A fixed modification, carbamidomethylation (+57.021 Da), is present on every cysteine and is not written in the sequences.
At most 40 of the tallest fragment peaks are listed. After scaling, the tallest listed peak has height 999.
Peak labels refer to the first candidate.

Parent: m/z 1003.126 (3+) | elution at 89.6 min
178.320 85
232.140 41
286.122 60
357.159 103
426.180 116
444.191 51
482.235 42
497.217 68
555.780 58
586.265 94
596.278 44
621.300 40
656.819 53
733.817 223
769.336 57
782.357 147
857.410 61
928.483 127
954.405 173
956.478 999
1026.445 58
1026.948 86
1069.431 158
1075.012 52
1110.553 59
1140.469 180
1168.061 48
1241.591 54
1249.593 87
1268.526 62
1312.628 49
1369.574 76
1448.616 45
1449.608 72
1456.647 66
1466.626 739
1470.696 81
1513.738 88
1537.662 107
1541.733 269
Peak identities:
- y2 +GR, 232.140
- y4 +SY, 482.235
- y5 +N, 596.278
- y6 +W, 782.357
- y8 +GD, 954.405
- y9 +D, 1069.431
- y10 +A, 1140.469
- y11 +Q, 1268.526
- y12 +T, 1369.574
- y13 +P, 1466.626
- y13(2+), 733.817
- y14 +A, 1537.662
- y14(2+), 769.336
- y20(2+), 1026.445
- b8, 857.410
- b9 +V, 956.478
- b11 +PG, 1110.553
- b11(2+), 555.780
- b12 +M, 1241.591
- b12(2+), 621.300
- b13 +A, 1312.628
- b13(2+), 656.819
- b15 +SA, 1470.696
- b16 +A, 1541.733
- y13-18, 1448.616
- y13-17, 1449.608
- a9, 928.483
- a16, 1513.738
- int PGM, 286.122
- int PGMA, 357.159
- int PGMAS, 444.191
- y20(2+) 13C, 1026.948
Likeliest peptide: TGQLDRDAVPGMASAAPTQADGDWNSYGR
Conf.: 99%
Lower-ranked matches: -
Modifications: none | Cleavages seen: 16 of 28 | Neutral mass: 3006.356 Da

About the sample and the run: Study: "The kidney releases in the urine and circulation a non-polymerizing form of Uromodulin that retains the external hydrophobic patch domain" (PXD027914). Sample conditions: organism: Homo sapiens; method: Orbitrap Fusion Lumos, trypsin digest, EThcD. The digesting enzyme was trypsin. Tandem mass spectra were obtained by HCD.